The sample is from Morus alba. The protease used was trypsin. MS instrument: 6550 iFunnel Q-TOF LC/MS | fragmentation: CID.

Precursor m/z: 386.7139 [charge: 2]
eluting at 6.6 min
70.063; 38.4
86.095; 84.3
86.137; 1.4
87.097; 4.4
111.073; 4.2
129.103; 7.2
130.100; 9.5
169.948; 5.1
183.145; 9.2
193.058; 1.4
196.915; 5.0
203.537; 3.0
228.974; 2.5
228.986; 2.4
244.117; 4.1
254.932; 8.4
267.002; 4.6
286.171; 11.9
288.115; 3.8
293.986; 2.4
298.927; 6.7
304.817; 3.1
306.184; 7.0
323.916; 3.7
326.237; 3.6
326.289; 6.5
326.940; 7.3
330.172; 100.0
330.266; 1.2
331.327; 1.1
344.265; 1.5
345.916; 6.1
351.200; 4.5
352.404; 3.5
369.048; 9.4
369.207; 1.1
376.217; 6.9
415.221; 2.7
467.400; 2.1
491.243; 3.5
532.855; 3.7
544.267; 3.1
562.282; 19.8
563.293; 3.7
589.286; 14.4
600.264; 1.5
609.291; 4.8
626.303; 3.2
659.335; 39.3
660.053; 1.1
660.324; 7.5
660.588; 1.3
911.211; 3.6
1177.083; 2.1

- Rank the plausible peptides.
  LPADTQK
Reliability: 0.95

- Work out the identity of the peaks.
  376.217 y3 | 491.243 y4 | 562.282 y5 | 659.335 y6 | 330.172 y6²⁺ | 626.303 b6 | 129.103 y1-H2O | 544.267 y5-H2O | 609.291 b6-NH3 | 288.115 int(ADT) | 70.063 Imm-P | 86.095 Imm-L/I | 87.097 Imm-L/I isotope

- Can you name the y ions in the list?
  y3, y4, y5 and y6.

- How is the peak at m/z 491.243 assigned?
  m/z 491.243 = y4; the last 4 residues (DTQK), charge 1+.

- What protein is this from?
  Cysteine proteinase 15A (L484_019413, W9S1N3, Morus notabilis), residues 120 to 126.